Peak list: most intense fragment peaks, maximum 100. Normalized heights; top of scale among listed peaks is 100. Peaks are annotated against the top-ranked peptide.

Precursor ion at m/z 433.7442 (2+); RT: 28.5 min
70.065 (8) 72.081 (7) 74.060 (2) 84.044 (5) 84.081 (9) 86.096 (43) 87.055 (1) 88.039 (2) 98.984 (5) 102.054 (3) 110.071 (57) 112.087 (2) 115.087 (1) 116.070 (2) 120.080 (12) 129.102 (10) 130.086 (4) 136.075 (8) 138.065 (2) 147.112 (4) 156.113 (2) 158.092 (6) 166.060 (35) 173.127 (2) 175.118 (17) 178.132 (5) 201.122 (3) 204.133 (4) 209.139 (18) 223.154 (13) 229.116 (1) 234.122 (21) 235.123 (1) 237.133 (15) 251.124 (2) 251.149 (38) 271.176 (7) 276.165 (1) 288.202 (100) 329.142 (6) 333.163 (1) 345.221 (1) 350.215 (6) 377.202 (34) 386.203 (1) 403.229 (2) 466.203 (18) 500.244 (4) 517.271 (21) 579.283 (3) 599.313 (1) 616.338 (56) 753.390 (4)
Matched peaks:
175.118  y1
288.202  y2
403.229  y3
517.271  y4
616.338  y5
753.390  y6
377.202  y6^2+
251.149  b2
350.215  b3
579.283  b5
158.092  y1-17
271.176  y2-17
386.203  y3-17
500.244  y4-17
599.313  y5-17
223.154  a2
201.122  internal DL-28
209.139  internal HV-28
229.116  internal DL
237.133  internal HV
329.142  internal VND
466.203  internal HVND
72.081  immonium V
86.096  immonium L/I
87.055  immonium N
88.039  immonium D
110.071  immonium H
112.087  immonium R-17
Likeliest peptide: IHVNDLR, 0.99
Calculated monoisotopic mass: 865.4770 Da | Precursor mass error: -3.6 ppm | Matched intensity: 77% | Backbone bonds with an ion: 6 of 6 | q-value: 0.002 | Observed mass: 865.474 Da

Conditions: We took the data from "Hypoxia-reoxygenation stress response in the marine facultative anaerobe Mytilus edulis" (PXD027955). Derived from Mytilus edulis. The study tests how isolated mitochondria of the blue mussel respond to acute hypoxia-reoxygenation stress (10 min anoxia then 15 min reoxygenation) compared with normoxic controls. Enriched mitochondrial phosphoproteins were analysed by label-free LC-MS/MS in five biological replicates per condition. The sample: material: digestive gland mitochondria; extract: phosphoprotein enrichment; treatment: normoxic control. enzyme=trypsin. Instrument used: Q Exactive.